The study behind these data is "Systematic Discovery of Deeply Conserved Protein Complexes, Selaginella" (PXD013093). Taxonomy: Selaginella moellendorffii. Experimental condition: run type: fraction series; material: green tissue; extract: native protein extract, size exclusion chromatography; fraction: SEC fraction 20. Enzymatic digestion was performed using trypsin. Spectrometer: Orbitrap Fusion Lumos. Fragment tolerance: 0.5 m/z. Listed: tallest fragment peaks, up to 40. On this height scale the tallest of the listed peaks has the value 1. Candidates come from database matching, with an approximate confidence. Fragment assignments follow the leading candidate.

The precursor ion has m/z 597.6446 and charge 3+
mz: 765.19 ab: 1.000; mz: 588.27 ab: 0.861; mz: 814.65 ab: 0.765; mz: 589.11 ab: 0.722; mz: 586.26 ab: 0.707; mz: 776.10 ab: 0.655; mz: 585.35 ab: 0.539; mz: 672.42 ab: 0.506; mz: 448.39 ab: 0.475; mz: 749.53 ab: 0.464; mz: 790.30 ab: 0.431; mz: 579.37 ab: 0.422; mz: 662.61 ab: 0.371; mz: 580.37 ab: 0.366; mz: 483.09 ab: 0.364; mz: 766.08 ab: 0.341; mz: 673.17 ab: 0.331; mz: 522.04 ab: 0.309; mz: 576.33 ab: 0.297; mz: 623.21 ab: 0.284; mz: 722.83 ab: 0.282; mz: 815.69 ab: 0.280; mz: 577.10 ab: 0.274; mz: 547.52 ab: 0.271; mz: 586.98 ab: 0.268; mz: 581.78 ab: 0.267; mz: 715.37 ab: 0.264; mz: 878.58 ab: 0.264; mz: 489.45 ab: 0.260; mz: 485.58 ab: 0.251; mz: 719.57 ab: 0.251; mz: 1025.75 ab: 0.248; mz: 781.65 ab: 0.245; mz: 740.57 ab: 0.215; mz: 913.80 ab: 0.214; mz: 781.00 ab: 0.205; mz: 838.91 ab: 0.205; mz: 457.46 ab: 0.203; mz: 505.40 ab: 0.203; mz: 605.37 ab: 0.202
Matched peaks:
| m/z | ion |
|---|---|
| 448.39 | y4 |
| 547.52 | y5 +V |
| 662.61 | y6 +D |
| 749.53 | y7 +S |
| 878.58 | y8 +E |
| 489.45 | y9^2 +V |
| 790.30 | y14^2 |
| 814.65 | b7 |
| 913.80 | b8 +V |
| 457.46 | b8^2 |
| 522.04 | b9^2 +E |
| 623.21 | b11^2 +SD |
| 672.42 | b12^2 +V |
| 815.69 | b7 iso1 |
Likeliest peptide: IVELPYVVESDVTDGR
Conf.: 0.99
Precursor error: +1.2 ppm | Bond coverage: 7 of 15 | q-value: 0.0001 | Measured neutral mass: 1789.912 Da | Order not shown by the fragments: I1-V2, E3-V7, T13-R16